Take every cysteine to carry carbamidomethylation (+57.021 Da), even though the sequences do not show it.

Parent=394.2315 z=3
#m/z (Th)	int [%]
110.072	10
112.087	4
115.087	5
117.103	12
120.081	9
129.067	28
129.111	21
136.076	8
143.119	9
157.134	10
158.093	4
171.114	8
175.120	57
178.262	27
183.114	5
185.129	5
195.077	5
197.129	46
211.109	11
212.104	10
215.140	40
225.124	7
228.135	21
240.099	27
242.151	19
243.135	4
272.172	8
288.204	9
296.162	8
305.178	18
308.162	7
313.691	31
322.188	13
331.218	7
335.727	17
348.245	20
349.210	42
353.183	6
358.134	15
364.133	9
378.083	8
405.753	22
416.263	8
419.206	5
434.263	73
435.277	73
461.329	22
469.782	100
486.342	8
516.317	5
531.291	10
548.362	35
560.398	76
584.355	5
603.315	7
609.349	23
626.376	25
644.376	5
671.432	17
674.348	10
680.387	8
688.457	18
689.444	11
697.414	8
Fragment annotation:
ion	m/z
y(1) +R	175.12
y(2) +P	272.17
y(5) +PTR	626.38
y(5) 2+	313.69
y(6) +A	697.41
y(6) 2+	349.21
y(7) 2+ +L	405.75
y(8) 2+ +G	434.26
y(9) 2+ +A	469.78
b(2) +EI	243.14
y(1)-NH3	158.09
y(5)-NH3	609.35
y(5)-NH3 2+	305.18
y(6)-NH3	680.39
b(2)-H2O	225.12
b(3)-H2O	296.16
b(4)-H2O	353.18
a(2)	215.14
int(AG)	129.07
int(GL-CO)	143.12
int(IA-CO)	157.13
int(GL)	171.11
int(IA)	185.13
int(IAG)	242.15
immonium R-NH3	112.09
Candidate: EIAGLAPTRPR, near certain
Mass error: +0.2 ppm
Bond coverage: 7 of 10
From protein: Probable acetyltransferase protein (RHE_CH01554, Q2K9Y0)
Protein positions: 95-105
Neutral mass: 1179.673 Da

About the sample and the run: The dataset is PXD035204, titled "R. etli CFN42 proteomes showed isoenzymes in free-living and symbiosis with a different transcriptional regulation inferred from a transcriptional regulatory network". Sample: Rhizobium etli CFN 42. Proteins were proteolysed with trypsin. MS/MS on LTQ, fragmentation by HCD.